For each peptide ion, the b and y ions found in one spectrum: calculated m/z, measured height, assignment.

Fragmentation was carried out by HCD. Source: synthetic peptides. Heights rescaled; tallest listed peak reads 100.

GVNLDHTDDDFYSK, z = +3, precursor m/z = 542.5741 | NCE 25
<peaks>
[157.097, 11] <b2>
[234.145, 3] <y2>
[271.140, 3] <b3>
[397.208, 2] <y3>
[544.277, 3] <y4>
[564.236, 4] <y9^2+>
[621.749, 11] <y10^2+>
[659.304, 2] <y5>
[678.291, 11] <y11^2+>
[735.313, 100] <y12^2+>
[889.357, 1] <y7>
[990.405, 2] <y8>
[1127.464, 1] <y9>
[1242.491, 1] <y10>
</peaks>

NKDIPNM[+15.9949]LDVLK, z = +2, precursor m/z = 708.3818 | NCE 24
<peaks>
[147.113, 8] <y1>
[243.145, 15] <b2>
[260.197, 6] <y2>
[358.172, 27] <b3>
[359.265, 8] <y3>
[471.256, 57] <b4>
[474.292, 2] <y4>
[578.787, 4] <b10^2+>
[651.360, 10] <y11^2+>
[848.455, 2] <y7>
[945.507, 100] <y8>
[1057.498, 8] <b9>
[1058.591, 16] <y9>
[1156.567, 7] <b10>
[1173.618, 36] <y10>
[1269.651, 6] <b11>
</peaks>

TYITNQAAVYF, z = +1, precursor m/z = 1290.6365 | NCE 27
<peaks>
[265.118, 29] <b2>
[329.150, 8] <y2>
[378.202, 30] <b3>
[479.250, 26] <b4>
[593.293, 24] <b5>
[721.352, 66] <b6>
[792.389, 78] <b7>
[863.426, 100] <b8>
[962.494, 78] <b9>
[1125.557, 17] <b10>
</peaks>

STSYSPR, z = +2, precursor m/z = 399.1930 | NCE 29
<peaks>
[175.119, 10] <y1>
[189.087, 17] <b2>
[272.172, 9] <y2>
[359.204, 26] <y3>
[522.267, 29] <y4>
[609.299, 100] <y5>
[710.347, 3] <y6>
</peaks>

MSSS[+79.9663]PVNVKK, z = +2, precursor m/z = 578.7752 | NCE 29
<peaks>
[147.113, 32] <y1>
[219.080, 54] <b2>
[275.208, 26] <y2>
[342.724, 7] <y6^2+>
[374.276, 12] <y3>
[426.223, 5] <y7^2+>
[469.739, 13] <y8^2+>
[473.110, 7] <b4>
[488.319, 25] <y4>
[513.255, 49] <y9^2+>
[587.388, 4] <y5>
[669.231, 4] <b6>
[684.440, 100] <y6>
[783.274, 3] <b7>
[851.439, 12] <y7>
[882.343, 5] <b8>
[938.471, 36] <y8>
[1010.438, 2] <b9>
[1025.503, 45] <y9>
</peaks>

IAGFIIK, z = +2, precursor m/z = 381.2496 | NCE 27
<peaks>
[147.113, 8] <y1>
[185.128, 19] <b2>
[242.150, 2] <b3>
[260.197, 25] <y2>
[373.281, 7] <y3>
[389.218, 26] <b4>
[502.302, 5] <b5>
[520.349, 3] <y4>
[577.371, 57] <y5>
[648.408, 100] <y6>
</peaks>

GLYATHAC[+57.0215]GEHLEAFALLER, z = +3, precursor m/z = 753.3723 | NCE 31
<peaks>
[171.113, 14] <b2>
[175.119, 31] <y1>
[304.162, 6] <y2>
[334.176, 39] <b3>
[405.213, 7] <b4>
[417.246, 11] <y3>
[506.261, 5] <b5>
[530.330, 15] <y4>
[599.259, 51] <b11^2+>
[599.833, 10] <y10^2+>
[601.367, 29] <y5>
[643.320, 9] <b6>
[655.801, 16] <b12^2+>
[692.865, 3] <y12^2+>
[714.357, 8] <b7>
[720.322, 26] <b13^2+>
[748.435, 41] <y6>
[755.841, 16] <b14^2+>
[772.880, 22] <y13^2+>
[808.398, 54] <y14^2+>
[819.472, 63] <y7>
[829.375, 7] <b15^2+>
[864.894, 11] <b16^2+>
[874.388, 5] <b8>
[876.928, 59] <y15^2+>
[921.436, 3] <b17^2+>
[927.452, 45] <y16^2+>
[948.515, 100] <y8>
[962.970, 39] <y17^2+>
[1044.502, 21] <y18^2+>
[1060.452, 30] <b10>
[1197.511, 5] <b11>
[1198.658, 14] <y10>
[1327.700, 3] <y11>
[1384.722, 8] <y12>
[1544.753, 10] <y13>
[1615.790, 7] <y14>
</peaks>

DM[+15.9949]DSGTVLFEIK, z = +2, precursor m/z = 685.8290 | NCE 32
<peaks>
[147.113, 46] <y1>
[260.197, 60] <y2>
[263.070, 100] <b2>
[378.097, 40] <b3>
[389.239, 37] <y3>
[465.129, 14] <b4>
[522.150, 4] <b5>
[536.308, 66] <y4>
[623.198, 5] <b6>
[649.392, 55] <y5>
[722.266, 4] <b7>
[748.460, 32] <y6>
[835.350, 4] <b8>
[906.529, 59] <y8>
[993.562, 54] <y9>
[1108.589, 92] <y10>
</peaks>

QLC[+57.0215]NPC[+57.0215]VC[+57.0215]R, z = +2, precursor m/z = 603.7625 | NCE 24
<peaks>
[175.119, 5] <y1>
[242.150, 17] <b2>
[335.150, 20] <y2>
[346.154, 11] <y5^2+>
[402.181, 9] <b3>
[403.176, 7] <y6^2+>
[434.218, 8] <y3>
[483.191, 16] <y7^2+>
[516.224, 5] <b4>
[539.733, 4] <y8^2+>
[594.249, 8] <y4>
[691.301, 100] <y5>
[805.344, 37] <y6>
[872.375, 1] <b7>
[965.375, 50] <y7>
[1078.459, 1] <y8>
</peaks>

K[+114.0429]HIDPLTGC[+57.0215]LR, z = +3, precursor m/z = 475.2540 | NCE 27
<peaks>
[175.119, 2] <y1>
[288.203, 3] <y2>
[303.655, 7] <y5^2+>
[304.661, 5] <b4^2+>
[353.188, 10] <b5^2+>
[380.204, 4] <b2>
[408.723, 5] <y7^2+>
[409.730, 6] <b6^2+>
[448.234, 6] <y3>
[460.253, 5] <b7^2+>
[493.288, 3] <b3>
[505.255, 39] <y4>
[591.308, 4] <y10^2+>
[606.303, 100] <y5>
[608.315, 30] <b4>
[705.368, 17] <b5>
[719.387, 4] <y6>
[816.440, 5] <y7>
[818.452, 12] <b6>
[931.467, 1] <y8>
</peaks>

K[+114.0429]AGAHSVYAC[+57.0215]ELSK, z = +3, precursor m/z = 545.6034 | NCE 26
<peaks>
[147.113, 5] <y1>
[234.145, 11] <y2>
[290.154, 24] <b5^2+>
[314.182, 6] <b2>
[333.670, 40] <b6^2+>
[347.229, 8] <y3>
[383.204, 30] <b7^2+>
[435.705, 13] <y7^2+>
[442.241, 4] <b4>
[464.735, 13] <b8^2+>
[476.271, 5] <y4>
[485.239, 1] <y8^2+>
[500.254, 11] <b9^2+>
[528.755, 4] <y9^2+>
[579.300, 16] <b5>
[580.269, 6] <b10^2+>
[597.285, 6] <y10^2+>
[632.803, 3] <y11^2+>
[636.302, 19] <y5>
[644.791, 12] <b11^2+>
[661.314, 41] <y12^2+>
[666.332, 7] <b6>
[696.832, 29] <y13^2+>
[701.333, 4] <b12^2+>
[707.339, 40] <y6>
[744.849, 4] <b13^2+>
[765.400, 7] <b7>
[870.403, 100] <y7>
[928.464, 3] <b8>
[969.471, 17] <y8>
[999.501, 2] <b9>
[1056.503, 18] <y9>
</peaks>

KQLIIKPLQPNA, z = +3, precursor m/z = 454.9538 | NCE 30
<peaks>
[204.098, 15] <y2>
[257.161, 11] <b2>
[298.710, 1] <b5^2+>
[301.151, 61] <y3>
[362.758, 2] <b6^2+>
[370.245, 46] <b3>
[411.284, 8] <b7^2+>
[467.826, 44] <b8^2+>
[483.329, 62] <b4>
[531.855, 49] <b9^2+>
[580.382, 25] <b10^2+>
[596.413, 100] <b5>
[637.403, 8] <b11^2+>
[639.346, 4] <y6>
[724.508, 10] <b6>
[821.561, 4] <b7>
[1062.703, 4] <b9>
</peaks>